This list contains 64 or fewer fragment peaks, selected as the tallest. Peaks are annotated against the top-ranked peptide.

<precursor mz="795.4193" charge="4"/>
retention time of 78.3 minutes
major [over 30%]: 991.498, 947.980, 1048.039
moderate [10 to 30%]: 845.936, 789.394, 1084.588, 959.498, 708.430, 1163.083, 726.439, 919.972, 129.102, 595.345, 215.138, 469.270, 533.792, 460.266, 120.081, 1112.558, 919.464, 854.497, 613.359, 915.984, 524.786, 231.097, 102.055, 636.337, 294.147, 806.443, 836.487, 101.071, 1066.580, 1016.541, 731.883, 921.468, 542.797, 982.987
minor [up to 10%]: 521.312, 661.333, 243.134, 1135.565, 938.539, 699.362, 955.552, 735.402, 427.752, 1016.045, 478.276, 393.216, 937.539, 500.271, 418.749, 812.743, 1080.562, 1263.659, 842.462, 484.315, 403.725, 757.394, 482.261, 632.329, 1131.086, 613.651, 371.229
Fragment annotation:
ion	m/z
y2	294.147
y3	393.216
y4	521.312
y5	636.337
y6	735.402
y7	806.443
y7++	403.725
y8	921.468
y10	1135.565
y11	1263.659
y11++	632.329
y13++	731.883
y14++	789.394
y15++	845.936
y16++	919.464
y17++	947.980
y18++	991.498
y18+++	661.333
y19++	1048.039
y20++	1112.558
y21++	1163.083
b2	243.134
b3	371.229
b4	500.271
b5	613.359
b6	726.439
b7	854.497
b7++	427.752
b8	955.552
b8++	478.276
b9	1084.588
b9++	542.797
y1-H2O	129.102
y14-CH4SO++	757.394
y17-CH4SO++	915.984
y18-CH4SO++	959.498
y18-NH3++	982.987
y19-CH4SO++	1016.045
y20-CH4SO++	1080.562
y21-CH4SO++	1131.086
b4-H2O	482.261
b5-H2O	595.345
b6-H2O	708.430
b7-H2O	836.487
b7-H2O++	418.749
b8-H2O	937.539
b8-H2O++	469.270
b9-H2O	1066.580
b9-H2O++	533.792
a1	102.055
a2	215.138
internal TE	231.097
internal LKEL	484.315
immonium Q	101.071
immonium F	120.081
y16++ isotope	919.972
b8-H2O isotope	938.539
y19-CH4SO++ isotope	1016.541
Top hit: ELKELLQTELSGFLDAQKDVDAVDKVM[Oxidation]K
Confidence: almost certain
Calculated monoisotopic mass: 3177.6479 Da
Error: +0.1 ppm
Protein match: Protein S100-A1 (S100A1, P23297)
Organism: Homo sapiens

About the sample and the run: Material from Homo sapiens was analysed. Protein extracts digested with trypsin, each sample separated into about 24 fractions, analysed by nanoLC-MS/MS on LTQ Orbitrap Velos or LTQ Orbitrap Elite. Protease used: trypsin. Spectra were acquired by HCD fragmentation.